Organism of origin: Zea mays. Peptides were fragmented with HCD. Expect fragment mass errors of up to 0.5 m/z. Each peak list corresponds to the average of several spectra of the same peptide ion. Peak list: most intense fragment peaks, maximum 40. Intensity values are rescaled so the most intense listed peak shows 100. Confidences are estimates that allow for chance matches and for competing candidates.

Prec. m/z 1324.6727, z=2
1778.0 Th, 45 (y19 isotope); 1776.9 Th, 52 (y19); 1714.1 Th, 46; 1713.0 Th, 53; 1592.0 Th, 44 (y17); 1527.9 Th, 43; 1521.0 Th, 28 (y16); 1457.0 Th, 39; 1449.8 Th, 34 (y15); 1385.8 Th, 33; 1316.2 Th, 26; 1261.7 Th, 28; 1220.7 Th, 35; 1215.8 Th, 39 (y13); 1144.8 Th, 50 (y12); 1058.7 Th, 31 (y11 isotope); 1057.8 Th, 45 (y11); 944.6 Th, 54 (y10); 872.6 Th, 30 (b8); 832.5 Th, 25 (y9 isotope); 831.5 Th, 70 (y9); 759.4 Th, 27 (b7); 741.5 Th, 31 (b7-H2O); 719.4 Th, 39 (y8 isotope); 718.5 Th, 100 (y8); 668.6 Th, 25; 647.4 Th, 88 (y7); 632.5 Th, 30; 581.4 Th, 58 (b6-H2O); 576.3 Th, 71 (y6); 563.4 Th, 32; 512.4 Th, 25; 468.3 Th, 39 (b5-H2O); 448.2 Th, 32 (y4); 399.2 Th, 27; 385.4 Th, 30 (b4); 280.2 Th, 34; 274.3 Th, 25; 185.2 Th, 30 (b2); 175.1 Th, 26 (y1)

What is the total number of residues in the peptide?
It has 27 residues.

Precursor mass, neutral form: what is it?
The value is 2647.331 Da, the product of (m/z − 1.00728) and 2.

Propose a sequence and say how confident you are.
SPVTTLC[+57.0215]IGQAASM[+15.9949]ASLLLAAGASGER [0.99]

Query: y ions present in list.
y1, y4, y6, y7, y8, y9, y10, y11, y12, y13, y15, y16, y17 and y19.

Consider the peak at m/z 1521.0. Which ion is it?
m/z 1521.0 = y16; the last 16 residues (ASMASLLLAAGASGER), charge 1+.